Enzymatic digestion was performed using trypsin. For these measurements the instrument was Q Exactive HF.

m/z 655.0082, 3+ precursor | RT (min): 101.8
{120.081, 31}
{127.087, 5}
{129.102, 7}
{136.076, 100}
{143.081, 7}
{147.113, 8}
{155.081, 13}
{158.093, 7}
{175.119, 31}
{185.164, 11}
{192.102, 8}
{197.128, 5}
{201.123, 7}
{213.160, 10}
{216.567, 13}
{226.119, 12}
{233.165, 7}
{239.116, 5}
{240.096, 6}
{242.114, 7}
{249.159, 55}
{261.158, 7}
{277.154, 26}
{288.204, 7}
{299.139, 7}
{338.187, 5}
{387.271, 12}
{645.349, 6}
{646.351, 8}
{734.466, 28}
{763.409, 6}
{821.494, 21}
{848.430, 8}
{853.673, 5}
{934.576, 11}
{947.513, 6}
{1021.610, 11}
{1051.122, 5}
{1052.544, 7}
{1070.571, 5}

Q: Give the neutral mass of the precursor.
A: (m/z − 1.00728) × 3 = 1962.003 Da.

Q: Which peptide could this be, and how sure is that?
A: LYYTPGSC[Carbamidomethyl]SLSPHIVLR (confidence 99%)

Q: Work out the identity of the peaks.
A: 127.087 = internal PG-CO; 136.076 = immonium Y; 155.081 = internal PG; 158.093 = y1-NH3; 175.119 = y1; 185.164 = internal IV-CO; 201.123 = internal SL; 213.160 = internal IV; 242.114 = internal PGS; 249.159 = a2; 277.154 = b2; 288.204 = y2; 387.271 = y3; 734.466 = y6; 821.494 = y7; 934.576 = y8; 1021.610 = y9

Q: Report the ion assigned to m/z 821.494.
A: The annotation at m/z 821.494 is y7, which stands for the last 7 residues (SPHIVLR), charge 1+.

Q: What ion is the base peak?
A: At m/z 136.076 the ion is immonium Y, which denotes the immonium ion of tyrosine.

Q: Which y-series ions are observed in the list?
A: y1, y2, y3, y6, y7, y8 and y9.